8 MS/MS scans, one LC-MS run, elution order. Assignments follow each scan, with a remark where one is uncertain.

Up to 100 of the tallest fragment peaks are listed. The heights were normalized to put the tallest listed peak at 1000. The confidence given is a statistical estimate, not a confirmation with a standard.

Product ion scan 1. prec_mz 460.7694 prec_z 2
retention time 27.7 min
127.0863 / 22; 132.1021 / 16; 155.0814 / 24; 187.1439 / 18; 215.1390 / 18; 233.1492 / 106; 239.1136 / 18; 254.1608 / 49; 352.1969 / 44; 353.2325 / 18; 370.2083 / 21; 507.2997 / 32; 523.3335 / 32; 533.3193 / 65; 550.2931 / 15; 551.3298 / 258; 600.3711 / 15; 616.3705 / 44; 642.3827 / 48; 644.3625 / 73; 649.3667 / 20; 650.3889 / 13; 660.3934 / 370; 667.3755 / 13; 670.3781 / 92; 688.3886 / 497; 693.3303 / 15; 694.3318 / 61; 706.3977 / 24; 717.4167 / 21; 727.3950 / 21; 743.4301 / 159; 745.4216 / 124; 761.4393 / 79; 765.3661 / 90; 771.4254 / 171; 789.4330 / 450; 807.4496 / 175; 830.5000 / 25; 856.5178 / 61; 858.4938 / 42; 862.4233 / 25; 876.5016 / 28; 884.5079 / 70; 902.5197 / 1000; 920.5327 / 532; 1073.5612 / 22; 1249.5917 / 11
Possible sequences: {"PRVPTHTL": "90%"}
Assignments: y1 (132.1021) | y2 (233.1492) | y3 (370.2083) | y6 (667.3755) | b2 (254.1608) | b3 (353.2325) | b5 (551.3298) | b6 (688.3886) | b7 (789.4330) | y2-H2O (215.1390) | y3-H2O (352.1969) | y5-H2O (550.2931) | y6-H2O (649.3667) | b5-H2O (533.3193) | b6-H2O (670.3781) | b7-H2O (771.4254) | a5 (523.3335) | a6 (660.3934) | a7 (761.4393) | p (920.5327)

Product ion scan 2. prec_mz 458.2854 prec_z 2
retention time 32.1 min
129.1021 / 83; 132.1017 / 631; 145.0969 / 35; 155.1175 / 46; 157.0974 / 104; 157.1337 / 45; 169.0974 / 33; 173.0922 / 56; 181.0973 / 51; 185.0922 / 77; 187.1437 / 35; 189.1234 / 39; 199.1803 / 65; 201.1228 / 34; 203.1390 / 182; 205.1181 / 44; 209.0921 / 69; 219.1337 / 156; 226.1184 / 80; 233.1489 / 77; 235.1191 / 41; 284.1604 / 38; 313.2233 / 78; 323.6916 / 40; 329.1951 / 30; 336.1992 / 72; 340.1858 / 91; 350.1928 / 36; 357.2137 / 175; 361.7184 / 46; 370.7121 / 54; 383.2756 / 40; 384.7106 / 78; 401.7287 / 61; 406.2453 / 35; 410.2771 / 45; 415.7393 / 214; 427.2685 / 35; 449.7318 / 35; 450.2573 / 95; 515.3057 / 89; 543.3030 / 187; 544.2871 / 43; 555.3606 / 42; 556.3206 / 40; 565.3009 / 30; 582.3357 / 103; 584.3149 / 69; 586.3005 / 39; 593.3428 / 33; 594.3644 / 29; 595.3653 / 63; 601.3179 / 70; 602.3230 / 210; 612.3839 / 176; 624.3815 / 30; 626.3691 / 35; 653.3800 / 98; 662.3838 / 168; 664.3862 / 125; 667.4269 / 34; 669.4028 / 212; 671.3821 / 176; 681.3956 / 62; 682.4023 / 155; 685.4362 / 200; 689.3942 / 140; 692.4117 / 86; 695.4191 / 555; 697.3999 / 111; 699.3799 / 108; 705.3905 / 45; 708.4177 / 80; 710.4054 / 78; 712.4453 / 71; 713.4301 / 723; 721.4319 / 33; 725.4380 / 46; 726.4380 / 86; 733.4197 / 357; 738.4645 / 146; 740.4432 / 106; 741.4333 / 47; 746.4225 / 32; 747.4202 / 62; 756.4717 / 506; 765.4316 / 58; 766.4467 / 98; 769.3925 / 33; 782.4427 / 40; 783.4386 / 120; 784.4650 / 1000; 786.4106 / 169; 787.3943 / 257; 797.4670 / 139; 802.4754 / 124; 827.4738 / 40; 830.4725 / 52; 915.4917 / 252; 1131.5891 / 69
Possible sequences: {"ILRTAGTAL": "98%"}
Assignments: y1 (132.1017) | y2 (203.1390) | y7 (689.3942) | y8 (802.4754) | b3 (383.2756) | b5 (555.3606) | b6 (612.3839) | b7 (713.4301) | b8 (784.4650) | y7-H2O (671.3821) | y7-H2O++ (336.1992) | b7-H2O (695.4191) | a2 (199.1803) | a7 (685.4362) | a8 (756.4717) | internal RTA (329.1951)

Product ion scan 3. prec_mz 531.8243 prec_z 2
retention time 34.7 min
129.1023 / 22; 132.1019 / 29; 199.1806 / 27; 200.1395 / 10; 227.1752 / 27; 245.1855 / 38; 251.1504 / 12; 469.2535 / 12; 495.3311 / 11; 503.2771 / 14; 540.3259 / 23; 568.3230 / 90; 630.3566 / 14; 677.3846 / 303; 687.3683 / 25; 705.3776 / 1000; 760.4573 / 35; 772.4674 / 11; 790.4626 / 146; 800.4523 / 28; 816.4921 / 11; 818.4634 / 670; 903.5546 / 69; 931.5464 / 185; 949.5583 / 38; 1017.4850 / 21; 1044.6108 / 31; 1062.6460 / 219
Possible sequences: {"SPRQVHLLL": "95%"}
Assignments: y1 (132.1019) | y2 (245.1855) | y4 (495.3311) | b4 (469.2535) | b5 (568.3230) | b6 (705.3776) | b7 (818.4634) | b8 (931.5464) | y2-H2O (227.1752) | b6-H2O (687.3683) | b7-H2O (800.4523) | a5 (540.3259) | a6 (677.3846) | a7 (790.4626) | a8 (903.5546) | p (1062.6460) | internal HL (251.1504)

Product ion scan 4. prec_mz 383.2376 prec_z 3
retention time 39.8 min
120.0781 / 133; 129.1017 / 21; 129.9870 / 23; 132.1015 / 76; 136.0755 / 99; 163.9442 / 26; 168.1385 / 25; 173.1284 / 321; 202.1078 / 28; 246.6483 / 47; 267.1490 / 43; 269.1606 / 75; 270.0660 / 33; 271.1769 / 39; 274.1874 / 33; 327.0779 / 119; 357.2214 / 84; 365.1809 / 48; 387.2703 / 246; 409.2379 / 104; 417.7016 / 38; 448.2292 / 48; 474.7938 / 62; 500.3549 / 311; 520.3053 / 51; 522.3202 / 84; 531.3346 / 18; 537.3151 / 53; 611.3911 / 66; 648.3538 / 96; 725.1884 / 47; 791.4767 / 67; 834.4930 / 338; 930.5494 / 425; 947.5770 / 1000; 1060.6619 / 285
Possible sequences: {"SIRYQLVRL": "95%"}
Assignments: y1 (132.1015) | y3 (387.2703) | y4 (500.3549) | y6 (791.4767) | y7 (947.5770) | y8 (1060.6619) | b3 (357.2214) | y2-NH3 (271.1769) | y5-NH3 (611.3911) | y7-NH3 (930.5494) | y8-NH3++ (522.3202) | a2 (173.1284) | internal RYQ (448.2292) | imm. Y (136.0755)

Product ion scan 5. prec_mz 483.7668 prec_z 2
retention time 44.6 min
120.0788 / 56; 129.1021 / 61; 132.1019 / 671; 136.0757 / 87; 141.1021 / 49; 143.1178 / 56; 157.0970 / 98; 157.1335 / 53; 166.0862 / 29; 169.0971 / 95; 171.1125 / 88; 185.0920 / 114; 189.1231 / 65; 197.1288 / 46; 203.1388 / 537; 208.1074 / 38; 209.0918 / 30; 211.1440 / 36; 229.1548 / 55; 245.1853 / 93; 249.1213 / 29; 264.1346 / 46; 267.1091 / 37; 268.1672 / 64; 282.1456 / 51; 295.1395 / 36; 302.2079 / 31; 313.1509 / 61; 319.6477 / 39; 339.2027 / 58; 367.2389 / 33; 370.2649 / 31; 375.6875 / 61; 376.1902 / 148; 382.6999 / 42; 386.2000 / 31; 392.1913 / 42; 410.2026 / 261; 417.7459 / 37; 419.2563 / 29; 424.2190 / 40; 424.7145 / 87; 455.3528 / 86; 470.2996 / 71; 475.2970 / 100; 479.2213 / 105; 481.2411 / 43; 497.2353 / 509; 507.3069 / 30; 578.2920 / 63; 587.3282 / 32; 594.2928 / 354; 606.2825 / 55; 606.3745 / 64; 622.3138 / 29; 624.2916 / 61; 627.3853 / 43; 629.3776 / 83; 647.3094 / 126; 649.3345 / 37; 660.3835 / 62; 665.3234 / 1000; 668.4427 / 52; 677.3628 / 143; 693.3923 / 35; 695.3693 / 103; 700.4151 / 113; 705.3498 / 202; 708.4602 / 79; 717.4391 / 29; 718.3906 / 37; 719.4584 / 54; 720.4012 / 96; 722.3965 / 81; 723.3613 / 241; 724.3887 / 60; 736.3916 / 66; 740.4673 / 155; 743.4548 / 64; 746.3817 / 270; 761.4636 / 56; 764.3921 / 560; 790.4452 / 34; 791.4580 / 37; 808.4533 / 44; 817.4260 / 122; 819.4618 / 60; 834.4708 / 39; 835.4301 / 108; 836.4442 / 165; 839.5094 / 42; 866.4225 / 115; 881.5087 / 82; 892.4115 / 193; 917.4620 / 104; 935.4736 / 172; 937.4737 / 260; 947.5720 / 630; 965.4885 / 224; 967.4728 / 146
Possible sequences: {"SPPSQPAVAL": "90%"}
Assignments: y1 (132.1019) | y2 (203.1388) | y3 (302.2079) | y5 (470.2996) | b2 (185.0920) | b3 (282.1456) | b5 (497.2353) | b6 (594.2928) | b7 (665.3234) | b8 (764.3921) | b9 (835.4301) | b3-H2O (264.1346) | b5-H2O (479.2213) | b7-H2O (647.3094) | b8-H2O (746.3817) | b9-H2O (817.4260) | a2 (157.0970) | internal PA-CO (141.1021) | internal AV-CO (143.1178) | internal PA (169.0971) | internal AV (171.1125) | internal PAV (268.1672) | internal PSQ-H2O (295.1395) | internal PSQ (313.1509) | internal PAVA (339.2027) | internal PPSQ (410.2026) | internal PSQPA (481.2411) | internal PPSQPA (578.2920)

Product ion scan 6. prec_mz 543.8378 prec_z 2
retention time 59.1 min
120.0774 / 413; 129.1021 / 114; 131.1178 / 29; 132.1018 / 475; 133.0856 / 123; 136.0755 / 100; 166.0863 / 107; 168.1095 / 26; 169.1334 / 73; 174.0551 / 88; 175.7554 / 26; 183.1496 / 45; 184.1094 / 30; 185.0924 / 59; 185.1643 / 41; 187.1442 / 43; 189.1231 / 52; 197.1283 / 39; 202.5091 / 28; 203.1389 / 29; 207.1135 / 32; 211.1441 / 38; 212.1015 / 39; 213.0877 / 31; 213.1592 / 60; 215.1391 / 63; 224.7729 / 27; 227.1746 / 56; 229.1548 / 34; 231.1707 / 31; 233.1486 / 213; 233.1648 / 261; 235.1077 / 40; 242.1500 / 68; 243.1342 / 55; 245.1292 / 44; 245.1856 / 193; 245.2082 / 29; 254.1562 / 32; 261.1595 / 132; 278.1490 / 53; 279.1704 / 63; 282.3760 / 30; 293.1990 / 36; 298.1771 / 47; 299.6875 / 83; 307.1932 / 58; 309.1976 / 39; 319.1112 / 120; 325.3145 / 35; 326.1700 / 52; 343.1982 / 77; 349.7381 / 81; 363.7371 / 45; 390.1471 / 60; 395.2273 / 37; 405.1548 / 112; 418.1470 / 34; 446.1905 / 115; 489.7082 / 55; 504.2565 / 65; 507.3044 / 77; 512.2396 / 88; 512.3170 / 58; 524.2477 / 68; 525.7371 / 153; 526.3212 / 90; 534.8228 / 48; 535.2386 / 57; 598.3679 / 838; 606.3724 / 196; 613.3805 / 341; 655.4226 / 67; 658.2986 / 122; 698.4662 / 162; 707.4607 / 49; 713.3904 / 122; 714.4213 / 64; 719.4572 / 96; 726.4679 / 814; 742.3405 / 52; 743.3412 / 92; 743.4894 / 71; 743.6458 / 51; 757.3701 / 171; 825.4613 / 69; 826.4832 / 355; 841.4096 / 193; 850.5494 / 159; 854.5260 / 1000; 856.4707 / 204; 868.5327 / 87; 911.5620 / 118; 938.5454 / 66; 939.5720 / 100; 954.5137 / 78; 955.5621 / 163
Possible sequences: {"FPRVLLQTL": "80%"}
Assignments: y1 (132.1018) | y2 (233.1486) | b2 (245.1292) | b5 (613.3805) | b5++ (307.1932) | b6 (726.4679) | b6++ (363.7371) | b7 (854.5260) | b8 (955.5621) | y2-H2O (215.1391) | y3-H2O (343.1982) | b8-NH3 (938.5454) | a6 (698.4662) | p-H2O++ (534.8228) | internal PRVLLQ (707.4607)

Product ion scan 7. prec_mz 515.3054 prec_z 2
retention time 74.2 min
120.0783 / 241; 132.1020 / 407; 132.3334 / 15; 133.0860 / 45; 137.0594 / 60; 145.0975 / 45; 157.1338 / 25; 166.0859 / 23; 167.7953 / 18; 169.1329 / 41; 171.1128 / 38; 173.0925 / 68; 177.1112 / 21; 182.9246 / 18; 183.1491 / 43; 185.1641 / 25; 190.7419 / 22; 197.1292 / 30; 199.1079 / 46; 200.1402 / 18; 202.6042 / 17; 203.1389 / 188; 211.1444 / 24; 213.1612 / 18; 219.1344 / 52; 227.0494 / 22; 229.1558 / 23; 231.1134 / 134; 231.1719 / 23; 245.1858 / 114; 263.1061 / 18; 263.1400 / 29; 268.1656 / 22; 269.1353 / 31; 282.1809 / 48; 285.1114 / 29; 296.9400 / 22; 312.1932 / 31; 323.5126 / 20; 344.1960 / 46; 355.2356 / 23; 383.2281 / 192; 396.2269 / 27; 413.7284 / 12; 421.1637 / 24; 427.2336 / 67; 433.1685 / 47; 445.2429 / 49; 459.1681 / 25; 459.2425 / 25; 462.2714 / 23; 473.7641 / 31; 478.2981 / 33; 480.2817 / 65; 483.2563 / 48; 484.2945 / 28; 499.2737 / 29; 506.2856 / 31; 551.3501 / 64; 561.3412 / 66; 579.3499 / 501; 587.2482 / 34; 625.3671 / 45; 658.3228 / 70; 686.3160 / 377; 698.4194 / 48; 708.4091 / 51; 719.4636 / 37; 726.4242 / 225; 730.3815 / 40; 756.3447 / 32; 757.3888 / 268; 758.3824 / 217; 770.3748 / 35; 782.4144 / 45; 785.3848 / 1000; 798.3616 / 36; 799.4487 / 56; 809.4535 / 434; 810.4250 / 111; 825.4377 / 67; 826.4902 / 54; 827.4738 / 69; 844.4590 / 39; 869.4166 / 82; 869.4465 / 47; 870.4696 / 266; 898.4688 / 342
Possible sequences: {"TPIAPVFTAL": "98%"}
Assignments: y1 (132.1020) | y2 (203.1389) | b2 (199.1079) | b3 (312.1932) | b4 (383.2281) | b5 (480.2817) | b6 (579.3499) | b7 (726.4242) | b8 (827.4738) | b5-H2O (462.2714) | b6-H2O (561.3412) | b7-H2O (708.4091) | b8-H2O (809.4535) | a2 (171.1128) | a4 (355.2356) | a7 (698.4194) | internal APV (268.1656) | internal PIA (282.1809) | internal PVF (344.1960) | internal PVFT (445.2429) | internal PIAPVF (625.3671) | imm. F (120.0783)

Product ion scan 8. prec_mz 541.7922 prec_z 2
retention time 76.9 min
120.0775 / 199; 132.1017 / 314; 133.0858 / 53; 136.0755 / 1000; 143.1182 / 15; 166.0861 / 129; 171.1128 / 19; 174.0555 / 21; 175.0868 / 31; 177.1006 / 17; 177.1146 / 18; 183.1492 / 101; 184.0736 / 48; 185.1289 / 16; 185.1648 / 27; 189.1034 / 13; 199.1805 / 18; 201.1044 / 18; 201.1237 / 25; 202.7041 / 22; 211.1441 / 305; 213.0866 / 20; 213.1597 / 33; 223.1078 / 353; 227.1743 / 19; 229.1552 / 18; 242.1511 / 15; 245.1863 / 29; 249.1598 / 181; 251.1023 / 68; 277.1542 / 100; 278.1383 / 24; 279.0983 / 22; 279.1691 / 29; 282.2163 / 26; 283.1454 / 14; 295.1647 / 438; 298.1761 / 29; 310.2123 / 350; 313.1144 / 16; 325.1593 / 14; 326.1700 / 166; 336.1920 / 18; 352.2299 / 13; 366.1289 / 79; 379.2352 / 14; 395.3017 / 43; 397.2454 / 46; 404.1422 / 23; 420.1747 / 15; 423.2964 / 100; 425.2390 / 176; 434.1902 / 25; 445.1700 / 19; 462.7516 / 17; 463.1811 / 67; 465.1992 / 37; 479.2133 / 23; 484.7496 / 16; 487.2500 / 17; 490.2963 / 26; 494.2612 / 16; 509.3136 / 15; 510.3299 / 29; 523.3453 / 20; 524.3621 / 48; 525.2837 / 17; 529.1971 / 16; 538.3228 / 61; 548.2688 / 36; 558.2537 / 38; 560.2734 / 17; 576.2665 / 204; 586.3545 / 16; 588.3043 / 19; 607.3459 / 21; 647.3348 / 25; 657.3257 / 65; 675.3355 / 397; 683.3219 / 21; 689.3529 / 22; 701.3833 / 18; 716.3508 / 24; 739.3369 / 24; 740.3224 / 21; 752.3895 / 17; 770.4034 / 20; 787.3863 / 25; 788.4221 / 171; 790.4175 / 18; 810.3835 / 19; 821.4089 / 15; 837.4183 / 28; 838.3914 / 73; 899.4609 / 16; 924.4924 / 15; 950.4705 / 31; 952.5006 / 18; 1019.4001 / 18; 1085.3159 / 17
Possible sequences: {"SYDPLVIYL": "98%"}
Assignments: y1 (132.1017) | y2 (295.1647) | b2 (251.1023) | b3 (366.1289) | b4 (463.1811) | b5 (576.2665) | b6 (675.3355) | b7 (788.4221) | y2-H2O (277.1542) | b4-H2O (445.1700) | b5-H2O (558.2537) | b6-H2O (657.3257) | b7-H2O (770.4034) | a2 (223.1078) | a5 (548.2688) | a6 (647.3348) | internal PL-CO (183.1492) | internal LV-CO (185.1648) | internal PL (211.1441) | internal DP (213.0866) | internal LV (213.1597) | internal YD (279.0983) | internal PLV (310.2123) | internal DPL (326.1700) | internal PLVI (423.2964) | internal DPLV (425.2390) | imm. Y (136.0755)

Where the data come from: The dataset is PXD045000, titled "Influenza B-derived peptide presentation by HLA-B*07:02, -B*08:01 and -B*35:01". The sample originates from Homo sapiens. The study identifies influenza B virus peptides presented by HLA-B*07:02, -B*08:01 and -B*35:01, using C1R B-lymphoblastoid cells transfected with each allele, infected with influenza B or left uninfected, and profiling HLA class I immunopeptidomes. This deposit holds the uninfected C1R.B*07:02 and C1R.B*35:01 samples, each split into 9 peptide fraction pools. Recorded for this sample: strain: C1R.B*07:02; material: B-lymphoblastoid cells; genotype: transfected with HLA-B*07:02; treatment: uninfected; extract: HLA class I peptides immunopurified with W6/32 antibody; fraction: pool 3. Undigested sample; no protease applied. The data come from Q Exactive.